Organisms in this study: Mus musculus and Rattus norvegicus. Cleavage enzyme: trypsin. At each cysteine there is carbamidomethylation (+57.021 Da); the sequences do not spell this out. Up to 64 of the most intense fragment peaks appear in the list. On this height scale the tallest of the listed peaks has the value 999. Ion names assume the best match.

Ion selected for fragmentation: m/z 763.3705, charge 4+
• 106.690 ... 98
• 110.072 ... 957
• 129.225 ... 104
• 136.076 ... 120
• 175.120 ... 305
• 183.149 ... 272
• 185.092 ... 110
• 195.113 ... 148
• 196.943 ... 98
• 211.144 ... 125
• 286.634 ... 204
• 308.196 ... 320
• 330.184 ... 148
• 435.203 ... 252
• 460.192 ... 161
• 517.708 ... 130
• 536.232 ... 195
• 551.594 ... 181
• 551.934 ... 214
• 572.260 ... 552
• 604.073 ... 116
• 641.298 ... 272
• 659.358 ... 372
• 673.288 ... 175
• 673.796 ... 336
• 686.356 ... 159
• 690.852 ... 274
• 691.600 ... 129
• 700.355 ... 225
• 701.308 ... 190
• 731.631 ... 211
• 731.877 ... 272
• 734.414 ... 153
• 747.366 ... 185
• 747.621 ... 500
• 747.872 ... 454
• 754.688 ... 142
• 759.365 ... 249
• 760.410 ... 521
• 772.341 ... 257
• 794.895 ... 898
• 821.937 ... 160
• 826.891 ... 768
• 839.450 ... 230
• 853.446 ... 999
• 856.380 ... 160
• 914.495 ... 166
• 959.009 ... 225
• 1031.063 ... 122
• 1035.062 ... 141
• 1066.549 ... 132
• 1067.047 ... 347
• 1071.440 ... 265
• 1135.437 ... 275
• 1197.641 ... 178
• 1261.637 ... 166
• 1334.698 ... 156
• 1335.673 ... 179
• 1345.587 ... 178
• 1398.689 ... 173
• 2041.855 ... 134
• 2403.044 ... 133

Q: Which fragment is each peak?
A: 175.120 is y1, 435.203 is y3, 572.260 is y4, 286.634 is y4^2+, 701.308 is y5, 772.341 is y6, 460.192 is y7^2+, 517.708 is y8^2+, 1135.437 is y9, 1345.587 is y11, 673.288 is y11^2+, 826.891 is y14^2+, 551.594 is y14^3+, 659.358 is b5, 330.184 is b5^2+, 760.410 is b6, 914.495 is b8, 1261.637 is b11, 1398.689 is b12, 853.446 is b15^2+, 1066.549 is b19^2+, 641.298 is y11-CH4SO^2+, 794.895 is y14-CH4SO^2+, 839.450 is b7-H2O, 1197.641 is b11-CH4SO, 1334.698 is b12-CH4SO, 690.852 is b12-H2O^2+, 747.366 is parent-CH4SO^4+, 183.149 is internal PI-CO, 195.113 is internal PP, 211.144 is internal PI, 308.196 is internal PPI, 110.072 is Imm-H, 551.934 is y14^3+ isotope, 747.621 is parent-CH4SO^4+ isotope, 747.872 is parent-CH4SO^4+ 2nd isotope

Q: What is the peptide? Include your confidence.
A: RINFQTPGM[Oxidation]LSHPPIPITDM[Oxidation]AEHMER
Estimated confidence: 99%

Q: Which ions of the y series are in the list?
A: y1, y3, y4, y5, y6, y7, y8, y9, y11 and y14.

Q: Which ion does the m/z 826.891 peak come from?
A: m/z: 826.891 | Ion: y14^2+ | Description: the last 14 residues (PPIPITDMAEHMER), charge 2+

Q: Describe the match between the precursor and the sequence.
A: Taking 763.3716 as the calculated m/z, the error equals -1.4 ppm.

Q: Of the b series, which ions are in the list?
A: b5, b6, b8, b11, b12, b15 and b19.